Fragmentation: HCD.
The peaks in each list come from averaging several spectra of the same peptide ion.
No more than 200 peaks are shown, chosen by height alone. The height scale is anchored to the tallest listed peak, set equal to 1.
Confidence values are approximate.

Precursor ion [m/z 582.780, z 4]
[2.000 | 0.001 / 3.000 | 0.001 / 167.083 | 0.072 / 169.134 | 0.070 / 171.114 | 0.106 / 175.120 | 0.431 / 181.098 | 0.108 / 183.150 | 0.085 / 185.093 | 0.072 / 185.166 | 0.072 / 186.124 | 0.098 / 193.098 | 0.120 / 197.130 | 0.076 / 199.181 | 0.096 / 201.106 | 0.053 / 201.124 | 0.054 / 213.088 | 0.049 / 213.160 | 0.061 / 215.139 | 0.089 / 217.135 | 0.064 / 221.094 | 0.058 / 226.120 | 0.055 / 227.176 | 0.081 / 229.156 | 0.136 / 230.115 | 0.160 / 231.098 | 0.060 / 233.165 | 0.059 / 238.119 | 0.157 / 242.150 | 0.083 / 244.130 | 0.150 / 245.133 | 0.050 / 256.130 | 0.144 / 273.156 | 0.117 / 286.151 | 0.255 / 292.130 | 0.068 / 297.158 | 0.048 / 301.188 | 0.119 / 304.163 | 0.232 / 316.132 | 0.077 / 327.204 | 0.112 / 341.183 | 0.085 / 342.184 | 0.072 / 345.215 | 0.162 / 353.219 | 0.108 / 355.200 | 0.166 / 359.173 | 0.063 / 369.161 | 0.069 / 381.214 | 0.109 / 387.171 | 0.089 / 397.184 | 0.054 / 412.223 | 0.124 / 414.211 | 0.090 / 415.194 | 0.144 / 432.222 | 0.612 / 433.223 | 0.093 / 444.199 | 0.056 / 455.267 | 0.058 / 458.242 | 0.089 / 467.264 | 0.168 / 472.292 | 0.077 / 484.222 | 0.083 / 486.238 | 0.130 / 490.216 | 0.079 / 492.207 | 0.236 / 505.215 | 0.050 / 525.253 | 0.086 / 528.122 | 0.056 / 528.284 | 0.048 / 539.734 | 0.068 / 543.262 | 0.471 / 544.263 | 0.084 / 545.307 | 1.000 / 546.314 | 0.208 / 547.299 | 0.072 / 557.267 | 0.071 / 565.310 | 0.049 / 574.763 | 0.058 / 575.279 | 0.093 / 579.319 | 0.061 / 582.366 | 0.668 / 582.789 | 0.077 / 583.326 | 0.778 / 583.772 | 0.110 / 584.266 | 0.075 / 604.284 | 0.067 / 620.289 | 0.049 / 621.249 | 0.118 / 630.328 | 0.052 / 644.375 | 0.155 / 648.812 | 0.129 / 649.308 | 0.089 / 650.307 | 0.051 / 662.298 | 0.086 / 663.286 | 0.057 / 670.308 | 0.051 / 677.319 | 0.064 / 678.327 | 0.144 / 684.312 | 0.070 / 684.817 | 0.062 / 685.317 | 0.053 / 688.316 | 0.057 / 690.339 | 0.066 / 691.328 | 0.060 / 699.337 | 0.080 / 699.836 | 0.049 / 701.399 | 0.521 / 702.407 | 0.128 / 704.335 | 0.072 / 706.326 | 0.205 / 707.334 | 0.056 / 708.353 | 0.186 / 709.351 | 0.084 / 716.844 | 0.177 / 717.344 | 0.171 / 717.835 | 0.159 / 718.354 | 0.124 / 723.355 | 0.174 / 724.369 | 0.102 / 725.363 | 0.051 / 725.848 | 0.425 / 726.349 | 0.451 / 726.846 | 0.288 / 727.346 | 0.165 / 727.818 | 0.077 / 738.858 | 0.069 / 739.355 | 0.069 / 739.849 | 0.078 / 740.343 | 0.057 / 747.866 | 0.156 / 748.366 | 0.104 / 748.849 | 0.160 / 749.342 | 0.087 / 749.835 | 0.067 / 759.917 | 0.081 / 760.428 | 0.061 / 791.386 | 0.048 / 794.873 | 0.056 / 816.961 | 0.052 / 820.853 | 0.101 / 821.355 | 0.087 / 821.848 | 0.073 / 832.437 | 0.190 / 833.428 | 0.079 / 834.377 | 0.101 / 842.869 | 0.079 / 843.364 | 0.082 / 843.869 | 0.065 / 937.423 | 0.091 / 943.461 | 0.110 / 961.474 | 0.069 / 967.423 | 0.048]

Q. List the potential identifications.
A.
- MPSAVGYQPTLAEEMGVLQER + a sodium ion in place of a proton (+21.982 Da) (site open) (0.99)

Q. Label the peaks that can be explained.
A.
175.120,y1
304.163,y2
432.222,y3
545.307,y4
273.156,y4^2+
644.375,y5
701.399,y6
832.437,y7
961.474,y8
648.812,y11^2+
699.337,y12^2+
747.866,y13^2+
316.132,b3
387.171,b4
486.238,b5
543.262,b6
706.326,b7
834.377,b8
286.151,y2-H2O
414.211,y3-H2O
415.194,y3-NH3
528.284,y4-NH3
943.461,y8-H2O
690.339,y12-H2O^2+
738.858,y13-H2O^2+
369.161,b4-H2O
525.253,b6-H2O
688.316,b7-H2O
201.106,a2
359.173,a4
458.242,a5
678.327,a7
582.789,prec^4+
167.083,internal-PS-H2O
171.114,internal-AV
185.093,internal-PS
185.166,internal-VL-CO
193.098,internal-GY-CO
197.130,internal-TL-H2O
213.160,internal-VL
215.139,internal-TL
221.094,internal-GY
226.120,internal-QP
238.119,internal-PSA-H2O
242.150,internal-LQ
256.130,internal-PSA
292.130,internal-YQ
355.200,internal-PSAV
412.223,internal-PSAVG
575.279,internal-PSAVGY
433.223,y3 isotope
544.263,b6 isotope
546.314,y4 isotope
649.308,y11^2+ isotope
699.836,y12^2+ isotope
702.407,y6 isotope
707.334,b7 isotope
739.355,y13-H2O^2+ isotope
739.849,y13-H2O^2+ 2nd isotope
740.343,y13-H2O^2+ 3rd isotope
748.366,y13^2+ isotope
833.428,y7 isotope